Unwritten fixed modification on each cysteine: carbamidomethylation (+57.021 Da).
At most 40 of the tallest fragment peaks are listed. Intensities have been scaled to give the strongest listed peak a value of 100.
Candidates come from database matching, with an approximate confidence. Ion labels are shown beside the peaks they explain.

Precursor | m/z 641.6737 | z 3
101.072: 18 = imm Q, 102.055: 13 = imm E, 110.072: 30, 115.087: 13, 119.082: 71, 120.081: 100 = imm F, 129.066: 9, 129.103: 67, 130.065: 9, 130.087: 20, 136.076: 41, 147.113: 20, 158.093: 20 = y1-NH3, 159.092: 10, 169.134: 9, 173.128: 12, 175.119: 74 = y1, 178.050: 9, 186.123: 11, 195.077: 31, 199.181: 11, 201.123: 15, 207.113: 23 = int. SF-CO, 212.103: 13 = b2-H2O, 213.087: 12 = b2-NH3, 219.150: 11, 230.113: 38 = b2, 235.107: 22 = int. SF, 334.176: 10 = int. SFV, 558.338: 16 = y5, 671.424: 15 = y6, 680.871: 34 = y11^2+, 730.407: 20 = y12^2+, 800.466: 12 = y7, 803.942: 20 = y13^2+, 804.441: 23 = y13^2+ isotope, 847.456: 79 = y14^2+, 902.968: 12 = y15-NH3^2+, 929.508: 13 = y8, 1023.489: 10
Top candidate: TQSFVFQREEIAQLAR (confidence 0.99)
Elemental formula: C85H135N25O26
Mass error: -0.9 ppm
Explained intensity: 59%
Bonds covered: 9 of 15
From protein: Sigma non-opioid intracellular receptor 1 (SIGMAR1, Q99720)
Protein positions: 32-47
Organism: Homo sapiens
Precursor neutral mass: 1921.999 Da

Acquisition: Biological source: Homo sapiens. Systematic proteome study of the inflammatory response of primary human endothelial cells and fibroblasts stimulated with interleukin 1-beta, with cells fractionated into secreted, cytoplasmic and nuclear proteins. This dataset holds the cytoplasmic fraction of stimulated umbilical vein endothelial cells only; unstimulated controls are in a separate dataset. Fragmentation type: HCD.